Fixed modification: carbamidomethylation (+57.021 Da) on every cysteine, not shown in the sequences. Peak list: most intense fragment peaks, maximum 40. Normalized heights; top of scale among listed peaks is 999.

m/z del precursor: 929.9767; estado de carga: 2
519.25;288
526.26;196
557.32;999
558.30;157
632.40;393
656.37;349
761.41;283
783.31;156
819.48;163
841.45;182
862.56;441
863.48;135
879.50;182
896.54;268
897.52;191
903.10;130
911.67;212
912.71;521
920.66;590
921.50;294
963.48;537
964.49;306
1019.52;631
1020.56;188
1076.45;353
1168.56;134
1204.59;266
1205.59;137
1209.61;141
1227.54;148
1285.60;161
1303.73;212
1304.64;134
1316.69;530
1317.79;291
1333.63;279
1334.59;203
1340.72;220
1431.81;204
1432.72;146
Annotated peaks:
ion	m/z
y_4	519.25
b_5	526.26
y_5	632.40
y_6	761.41
b_7	783.31
y_7	862.56
y_7 iso1	863.48
b_8-NH3	879.50
b_8	896.54
b_8 iso1	897.52
precursor-H2O²⁺	920.66
y_8	963.48
y_8 iso1	964.49
y_9	1076.45
y_10	1204.59
y_10 iso1	1205.59
b_11-H2O	1209.61
b_11	1227.54
y_11	1333.63
y_11 iso1	1334.59
b_12	1340.72
y_12	1432.72
Candidate peptides:
#1 ALNQVEQLTTELNTER: secure, 99%
Molecular formula: C77H131N23O30 | Precursor error: -2.4 ppm | Neutral mass: 1857.939 Da

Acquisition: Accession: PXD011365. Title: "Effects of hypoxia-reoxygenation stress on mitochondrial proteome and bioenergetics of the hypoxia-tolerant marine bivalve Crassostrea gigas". Sample from Magallana gigas. The sample: material: gill mitochondria; extract: phosphoprotein-enriched mitochondrial proteins. Enzyme: trypsin. Expect fragment mass errors of up to 0.5 m/z.